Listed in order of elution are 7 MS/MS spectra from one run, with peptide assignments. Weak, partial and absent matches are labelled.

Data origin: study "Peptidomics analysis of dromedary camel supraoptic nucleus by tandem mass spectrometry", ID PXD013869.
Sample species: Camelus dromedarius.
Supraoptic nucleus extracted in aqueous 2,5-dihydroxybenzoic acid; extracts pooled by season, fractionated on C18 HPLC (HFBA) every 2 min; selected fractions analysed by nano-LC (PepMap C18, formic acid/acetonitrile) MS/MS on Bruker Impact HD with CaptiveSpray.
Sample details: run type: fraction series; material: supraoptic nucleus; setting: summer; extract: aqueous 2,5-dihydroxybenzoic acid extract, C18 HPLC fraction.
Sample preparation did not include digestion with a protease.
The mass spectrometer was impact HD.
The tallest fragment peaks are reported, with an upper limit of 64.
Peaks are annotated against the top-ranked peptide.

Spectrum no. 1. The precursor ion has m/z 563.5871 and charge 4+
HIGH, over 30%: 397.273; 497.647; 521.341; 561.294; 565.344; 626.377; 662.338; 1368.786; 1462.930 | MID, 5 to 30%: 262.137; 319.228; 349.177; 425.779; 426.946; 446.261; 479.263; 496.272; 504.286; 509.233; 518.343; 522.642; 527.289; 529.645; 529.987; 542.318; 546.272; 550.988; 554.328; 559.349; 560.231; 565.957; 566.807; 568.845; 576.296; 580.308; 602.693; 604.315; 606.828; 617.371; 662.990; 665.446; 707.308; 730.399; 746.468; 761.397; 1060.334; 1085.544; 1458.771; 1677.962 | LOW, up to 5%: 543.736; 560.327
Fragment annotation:
262.137	y2
446.261	y4
662.338	y6
761.397	y7
580.308	y12 2+
1458.771	y16
665.446	b6
397.273	b7 2+
425.779	b8 2+
518.343	b10 2+
497.647	b16 3+
602.693	b19 3+
626.377	b20 3+
Putative peptide: AKRPVIKGGKGGKGGVVSEALKD
Confidence in the match: probable, 90%

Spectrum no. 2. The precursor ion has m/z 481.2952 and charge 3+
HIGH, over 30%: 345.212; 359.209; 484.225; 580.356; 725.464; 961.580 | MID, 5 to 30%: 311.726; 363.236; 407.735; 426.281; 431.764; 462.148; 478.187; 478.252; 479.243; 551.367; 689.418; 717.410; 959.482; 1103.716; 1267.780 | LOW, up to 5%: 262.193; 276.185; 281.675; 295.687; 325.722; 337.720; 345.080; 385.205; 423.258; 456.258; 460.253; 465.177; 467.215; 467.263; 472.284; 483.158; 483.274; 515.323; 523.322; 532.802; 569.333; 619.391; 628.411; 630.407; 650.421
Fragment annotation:
515.323	y5
628.411	y6
725.464	y7
363.236	y7 2+
431.764	y8 2+
426.281	b4
580.356	b6
717.410	b7
359.209	b7 2+
407.735	b8 2+
1267.780	b12
281.675	b6-H2O 2+
569.333	b11-NH3 2+
689.418	a7
551.367	internal-PIRAL
Putative peptide: RVIGPGHPIRALVG
Confidence in the match: probable, 90%

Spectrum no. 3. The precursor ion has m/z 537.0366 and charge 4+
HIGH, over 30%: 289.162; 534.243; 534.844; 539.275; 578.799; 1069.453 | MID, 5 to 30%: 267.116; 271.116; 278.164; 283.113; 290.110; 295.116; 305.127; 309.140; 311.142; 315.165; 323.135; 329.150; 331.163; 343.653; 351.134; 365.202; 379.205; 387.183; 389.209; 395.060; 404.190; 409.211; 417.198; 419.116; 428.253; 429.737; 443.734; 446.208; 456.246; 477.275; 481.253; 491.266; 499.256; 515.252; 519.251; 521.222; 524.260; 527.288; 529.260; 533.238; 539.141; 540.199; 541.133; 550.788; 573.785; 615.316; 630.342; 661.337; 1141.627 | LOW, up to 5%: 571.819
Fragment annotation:
404.190	y3
533.238	y4
661.337	y5
331.163	y5 2+
446.208	y7 2+
573.785	y10 2+
630.342	y11 2+
315.165	b3
428.253	b4
443.734	b9 2+
1141.627	b12
387.183	y6-NH3 2+
529.260	y9-H2O 2+
491.266	b10-H2O 2+
527.288	b11-NH3 2+
Putative peptide: DAKLKGDGTIAAITEKETHF
Confidence in the match: probable, 90%

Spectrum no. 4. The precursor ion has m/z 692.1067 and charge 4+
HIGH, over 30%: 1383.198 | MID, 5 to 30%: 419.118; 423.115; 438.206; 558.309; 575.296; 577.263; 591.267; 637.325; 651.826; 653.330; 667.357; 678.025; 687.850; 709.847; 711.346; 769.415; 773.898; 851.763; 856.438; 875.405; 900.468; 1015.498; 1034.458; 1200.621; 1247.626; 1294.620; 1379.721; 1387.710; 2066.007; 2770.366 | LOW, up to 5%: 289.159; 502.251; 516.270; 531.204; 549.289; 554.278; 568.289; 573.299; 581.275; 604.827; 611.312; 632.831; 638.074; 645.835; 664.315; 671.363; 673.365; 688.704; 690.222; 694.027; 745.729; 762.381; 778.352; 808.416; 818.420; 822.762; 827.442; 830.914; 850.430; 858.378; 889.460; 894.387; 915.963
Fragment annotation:
664.315	y4
778.352	y5
875.405	y6
438.206	y6 2+
502.251	y7 2+
1247.626	y9
709.847	y11 2+
773.898	y12 2+
516.270	y12 3+
830.914	y13 2+
554.278	y13 3+
915.963	y15 2+
745.729	y18 3+
769.415	y19 3+
850.430	y21 3+
531.204	b5
808.416	b15 2+
858.378	y6-NH3
687.850	precursor-NH3 4+
Putative peptide: TDDQAKYLGLNKNGPFKPNYYRY
Confidence in the match: probable, 90%

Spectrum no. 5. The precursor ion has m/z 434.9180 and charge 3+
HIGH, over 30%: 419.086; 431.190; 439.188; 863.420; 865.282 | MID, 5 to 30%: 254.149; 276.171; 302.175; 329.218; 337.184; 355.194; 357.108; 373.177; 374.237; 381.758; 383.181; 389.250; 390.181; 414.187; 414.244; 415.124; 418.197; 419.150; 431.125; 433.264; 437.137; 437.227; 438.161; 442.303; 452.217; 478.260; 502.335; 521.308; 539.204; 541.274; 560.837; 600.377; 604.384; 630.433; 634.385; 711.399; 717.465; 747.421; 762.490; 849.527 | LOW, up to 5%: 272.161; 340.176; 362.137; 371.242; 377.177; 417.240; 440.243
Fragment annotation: none
Putative peptide: unassigned

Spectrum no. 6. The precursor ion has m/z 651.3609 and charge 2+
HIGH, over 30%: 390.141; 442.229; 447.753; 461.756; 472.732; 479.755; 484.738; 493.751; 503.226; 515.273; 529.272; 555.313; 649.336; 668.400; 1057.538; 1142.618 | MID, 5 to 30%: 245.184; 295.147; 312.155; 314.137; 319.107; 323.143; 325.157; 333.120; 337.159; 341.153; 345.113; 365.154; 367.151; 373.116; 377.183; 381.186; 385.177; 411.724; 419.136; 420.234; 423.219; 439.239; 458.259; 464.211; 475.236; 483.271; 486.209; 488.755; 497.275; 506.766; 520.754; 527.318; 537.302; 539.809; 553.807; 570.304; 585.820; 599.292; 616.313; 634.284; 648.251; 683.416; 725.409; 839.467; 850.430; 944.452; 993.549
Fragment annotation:
245.184	y2
314.137	b3
442.229	b4
555.313	b5
668.400	b6
725.409	b7
839.467	b8
420.234	b8 2+
493.751	b9 2+
1057.538	b10
529.272	b10 2+
585.820	b11 2+
537.302	b5-H2O
411.724	b8-NH3 2+
484.738	b9-H2O 2+
520.754	b10-NH3 2+
527.318	a5
319.107	internal-GNM[+15.9949]
333.120	internal-NM[+15.9949]A
390.141	internal-GNM[+15.9949]A
458.259	internal-DTKL
Putative peptide: PDTKLIGNM[+15.9949]ALL
Confidence in the match: confident, 99%

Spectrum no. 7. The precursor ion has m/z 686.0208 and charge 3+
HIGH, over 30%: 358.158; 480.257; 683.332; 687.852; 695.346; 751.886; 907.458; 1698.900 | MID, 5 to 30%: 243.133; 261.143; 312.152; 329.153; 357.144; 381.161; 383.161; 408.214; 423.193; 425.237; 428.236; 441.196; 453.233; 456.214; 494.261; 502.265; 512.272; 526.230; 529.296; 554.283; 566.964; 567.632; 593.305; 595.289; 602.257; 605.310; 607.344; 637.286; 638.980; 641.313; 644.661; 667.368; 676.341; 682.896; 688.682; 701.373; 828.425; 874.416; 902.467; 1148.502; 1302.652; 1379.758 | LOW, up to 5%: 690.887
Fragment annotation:
593.305	y5
595.289	y11 2+
1302.652	y12
695.346	y13 2+
751.886	y14 2+
1698.900	y16
566.964	y16 3+
907.458	y17 2+
605.310	y17 3+
243.133	b2
358.158	b3
554.283	b5
667.368	b6
425.237	internal-DPVI
441.196	internal-EDPV
Putative peptide: IEDPVISLSGDHSIIGRTM[+15.9949]
Confidence in the match: probable, 90%